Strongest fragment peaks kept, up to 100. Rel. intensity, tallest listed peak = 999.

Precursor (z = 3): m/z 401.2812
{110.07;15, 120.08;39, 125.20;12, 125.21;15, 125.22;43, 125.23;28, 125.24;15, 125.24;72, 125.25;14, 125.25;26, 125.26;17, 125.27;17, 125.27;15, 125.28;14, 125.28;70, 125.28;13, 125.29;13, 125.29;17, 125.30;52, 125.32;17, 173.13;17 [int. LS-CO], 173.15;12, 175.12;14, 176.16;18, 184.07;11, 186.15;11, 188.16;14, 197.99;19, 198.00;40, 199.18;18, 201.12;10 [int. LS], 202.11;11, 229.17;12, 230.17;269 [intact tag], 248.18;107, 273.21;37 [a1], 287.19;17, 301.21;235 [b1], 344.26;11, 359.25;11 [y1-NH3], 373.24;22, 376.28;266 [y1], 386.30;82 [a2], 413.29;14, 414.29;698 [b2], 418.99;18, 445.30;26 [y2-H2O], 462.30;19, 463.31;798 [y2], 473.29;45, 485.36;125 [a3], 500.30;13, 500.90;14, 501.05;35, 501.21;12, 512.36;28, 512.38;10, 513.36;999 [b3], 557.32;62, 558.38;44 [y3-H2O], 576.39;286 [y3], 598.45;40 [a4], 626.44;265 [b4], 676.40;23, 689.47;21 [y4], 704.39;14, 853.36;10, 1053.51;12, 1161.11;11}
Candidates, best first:
#1 [TMT6plex]-ALVILSK[TMT6plex]	0.99
Mods: a TMT 6/10/11-plex tag on the N-terminus and a TMT 6/10/11-plex tag on K7
Molecular formula: C51[13C]8H106N10[15N]2O13
Calculated mass: 1200.8211 Da
Intensity explained: 78%
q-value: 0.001
Organism: Gadus morhua
Observed mass: 1200.822 Da

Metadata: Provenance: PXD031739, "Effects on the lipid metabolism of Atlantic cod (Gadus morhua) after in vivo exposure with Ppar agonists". Organism(s): Gadus morhua. Conditions of this sample: material: liver. The digest was prepared with trypsin. Spectra were acquired by HCD fragmentation; the instrument was Q Exactive.